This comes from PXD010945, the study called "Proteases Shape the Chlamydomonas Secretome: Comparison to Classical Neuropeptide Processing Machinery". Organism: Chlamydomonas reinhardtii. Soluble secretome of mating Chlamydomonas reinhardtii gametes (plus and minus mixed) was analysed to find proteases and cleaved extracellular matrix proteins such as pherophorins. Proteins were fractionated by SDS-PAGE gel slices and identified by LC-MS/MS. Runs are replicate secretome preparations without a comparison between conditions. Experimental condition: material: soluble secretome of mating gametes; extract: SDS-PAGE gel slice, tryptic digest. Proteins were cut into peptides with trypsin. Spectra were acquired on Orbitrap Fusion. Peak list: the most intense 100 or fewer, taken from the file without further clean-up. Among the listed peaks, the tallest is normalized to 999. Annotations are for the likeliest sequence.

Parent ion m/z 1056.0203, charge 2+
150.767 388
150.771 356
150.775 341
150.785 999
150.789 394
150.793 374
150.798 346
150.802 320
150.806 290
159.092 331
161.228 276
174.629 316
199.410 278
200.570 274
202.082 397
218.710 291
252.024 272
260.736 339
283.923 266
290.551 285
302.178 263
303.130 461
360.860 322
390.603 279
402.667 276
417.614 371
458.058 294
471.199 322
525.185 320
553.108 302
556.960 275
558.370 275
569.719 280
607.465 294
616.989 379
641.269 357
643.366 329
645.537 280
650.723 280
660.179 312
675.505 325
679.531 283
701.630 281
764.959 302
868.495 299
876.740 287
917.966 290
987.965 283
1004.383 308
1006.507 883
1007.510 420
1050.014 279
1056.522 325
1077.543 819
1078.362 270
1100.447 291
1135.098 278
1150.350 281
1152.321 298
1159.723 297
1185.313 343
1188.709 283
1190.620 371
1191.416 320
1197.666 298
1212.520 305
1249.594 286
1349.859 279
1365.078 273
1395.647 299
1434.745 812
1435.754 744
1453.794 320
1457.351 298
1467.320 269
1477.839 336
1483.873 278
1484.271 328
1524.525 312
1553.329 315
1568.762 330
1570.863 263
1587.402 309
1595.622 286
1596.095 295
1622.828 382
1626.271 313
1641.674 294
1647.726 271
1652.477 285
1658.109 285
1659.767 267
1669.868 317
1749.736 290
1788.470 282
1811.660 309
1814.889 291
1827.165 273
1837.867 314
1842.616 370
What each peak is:
1006.507 → y10
1077.543 → y11
1190.620 → y12
1434.745 → y14
1622.828 → y16
202.082 → b2
303.130 → b3
471.199 → b4-H2O
159.092 → immonium W
1007.510 → y10 M+1
1435.754 → y14 M+1
Rank 1: SNTWTSPFLAYNNGLGGGVR 90%
Precursor error: +1.3 ppm
Explained intensity: 18%
Bond coverage: 7 of 19
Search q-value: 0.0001